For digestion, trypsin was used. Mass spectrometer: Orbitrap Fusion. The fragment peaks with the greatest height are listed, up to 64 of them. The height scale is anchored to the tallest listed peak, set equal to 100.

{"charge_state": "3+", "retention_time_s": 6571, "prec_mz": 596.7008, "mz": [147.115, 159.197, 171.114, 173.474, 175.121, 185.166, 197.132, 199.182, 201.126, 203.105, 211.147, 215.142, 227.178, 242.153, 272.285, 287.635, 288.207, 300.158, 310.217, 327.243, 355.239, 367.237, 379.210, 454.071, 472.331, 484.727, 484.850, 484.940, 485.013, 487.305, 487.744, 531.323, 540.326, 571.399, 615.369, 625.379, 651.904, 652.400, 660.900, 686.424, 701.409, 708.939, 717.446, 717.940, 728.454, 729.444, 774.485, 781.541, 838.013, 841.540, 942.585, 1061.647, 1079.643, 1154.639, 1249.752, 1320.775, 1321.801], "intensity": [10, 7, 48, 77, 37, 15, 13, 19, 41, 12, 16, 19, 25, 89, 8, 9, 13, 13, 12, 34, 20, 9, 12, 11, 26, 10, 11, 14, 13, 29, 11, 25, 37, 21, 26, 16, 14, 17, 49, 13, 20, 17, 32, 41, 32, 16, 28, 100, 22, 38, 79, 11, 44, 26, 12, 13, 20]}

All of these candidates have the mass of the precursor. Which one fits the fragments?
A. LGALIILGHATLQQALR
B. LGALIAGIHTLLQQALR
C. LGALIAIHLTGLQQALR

B, peptide LGALIAGIHTLLQQALR.

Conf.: very high
Assigned peaks: 171.114 = b2; 175.121 = y1; 197.132 = internal-TL-H2O; 199.182 = internal-LI-CO; 215.142 = internal-TL; 227.178 = internal-LI; 242.153 = b3; 288.207 = y2; 327.243 = a4; 355.239 = b4; 487.305 = y4; 531.323 = y9-H2O²⁺; 540.326 = y9²⁺; 615.369 = y5; 625.379 = y11²⁺; 660.900 = y12²⁺; 717.446 = y13²⁺; 728.454 = y6; 838.013 = y16²⁺; 841.540 = y7; 942.585 = y8; 1079.643 = y9; 1249.752 = y11